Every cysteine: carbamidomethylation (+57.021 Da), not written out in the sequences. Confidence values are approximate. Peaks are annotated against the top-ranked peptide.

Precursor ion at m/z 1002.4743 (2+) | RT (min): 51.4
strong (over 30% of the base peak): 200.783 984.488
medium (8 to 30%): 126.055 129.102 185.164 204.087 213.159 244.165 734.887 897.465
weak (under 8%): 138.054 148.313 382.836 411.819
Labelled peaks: 984.49 y9, 185.16 a2, 213.16 b2, 244.17 y2, 897.47 y8, 129.10 y1-H2O
Candidates, best first: {"VIVDGYEDESPDDVLNPK": "60%"}
Measured neutral mass: 2002.934 Da

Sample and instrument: Sample: Apis mellifera. The study asks why honey bees selected for royal jelly production raise far more queens, focusing on sensory differences in nurse bees. Antennal proteomes of nurse bees from unselected Italian bees and royal jelly bees (3 colonies each) were compared by label-free quantification. Cleaved with trypsin. Note that the instrument was Q Exactive.